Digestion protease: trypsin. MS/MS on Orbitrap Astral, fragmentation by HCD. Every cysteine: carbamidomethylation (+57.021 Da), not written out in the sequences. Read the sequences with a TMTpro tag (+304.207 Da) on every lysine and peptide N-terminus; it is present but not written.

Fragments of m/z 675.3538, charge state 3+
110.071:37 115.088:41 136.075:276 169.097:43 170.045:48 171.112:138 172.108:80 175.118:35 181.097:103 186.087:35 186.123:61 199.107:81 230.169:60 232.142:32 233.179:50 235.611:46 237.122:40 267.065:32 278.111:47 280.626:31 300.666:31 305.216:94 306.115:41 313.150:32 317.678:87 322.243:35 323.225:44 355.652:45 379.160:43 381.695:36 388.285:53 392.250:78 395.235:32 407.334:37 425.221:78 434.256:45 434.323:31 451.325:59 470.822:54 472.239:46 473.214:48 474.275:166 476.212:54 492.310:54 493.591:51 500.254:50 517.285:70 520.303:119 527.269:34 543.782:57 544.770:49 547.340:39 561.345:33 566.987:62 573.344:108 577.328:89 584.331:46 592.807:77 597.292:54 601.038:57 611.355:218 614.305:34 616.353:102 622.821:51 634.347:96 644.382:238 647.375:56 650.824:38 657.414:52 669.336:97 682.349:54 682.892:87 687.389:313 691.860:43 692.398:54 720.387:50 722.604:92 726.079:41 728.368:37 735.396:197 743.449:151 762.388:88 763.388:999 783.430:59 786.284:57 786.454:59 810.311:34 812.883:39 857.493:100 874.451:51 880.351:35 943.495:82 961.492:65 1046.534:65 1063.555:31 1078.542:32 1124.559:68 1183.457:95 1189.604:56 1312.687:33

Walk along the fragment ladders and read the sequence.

The precursor m/z of 675.3538 at charge 3+ translates to a neutral mass of 2023.040 Da.

Reading the y ions from the C-terminus, with water plus a proton (19.018) as the start:
y1 175.118: +156.100 = R
y2 232.142: +57.024 = G
y(n) 517.285: +285.143 = tentatively E + R, or V + W, order unknown
y(n) 616.353: +99.068 = V
y(n) 687.389: +71.036 = A
y(n) 786.454: +99.065 = V
y(n) 1063.555: +277.101 = tentatively N + Y, order unknown
Subtract the last y ion from the whole peptide (MH+): 960.49 = a gap of unknown composition

b fragments, read from the N-terminus, starting with one proton (1.007):
b1 392.250: +391.243 = S with the terminal +304.21
b2 520.303: +128.053 = Q
b3 577.328: +57.025 = G
b4 634.347: +57.019 = G
b5 763.388: +129.041 = E
b7 961.492: +198.104 = tentatively P + T, order unknown
b8 1124.559: +163.067 = Y

Given the precursor mass, the b ion at 1124.559 and the y ion at 786.454 break bonds that are 114.04 apart: N

So far the sequence reads SQGGE[198.104]YNVAV[285.143]GR, with masses in place of the unread parts.

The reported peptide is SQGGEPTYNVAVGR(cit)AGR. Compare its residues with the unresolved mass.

198.104: PT, 198.100 by calculation
285.143: GR(cit)A, 285.144 by calculation
Peptide mass: 2023.041 Da (calculated).

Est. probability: 90%
Marked peaks: 763.388 b_5, 687.389 y_7, 136.075 imm Y, 735.396 a_5, 520.303 b_2, 616.353 y_6, 634.347 b_4, 305.216 intact tag, 577.328 b_3, 943.495 b_7-H2O, 392.250 b_1, 517.285 y_5, 1124.559 b_8, 961.492 b_7, 1046.534 y_10-NH3, 786.454 y_8, 476.212 internal PTYN, 492.310 a_2, 622.821 y_12-NH3^2, 500.254 y_5-NH3, 379.160 internal TYN, 175.118 y_1, 232.142 y_2, 1063.555 y_10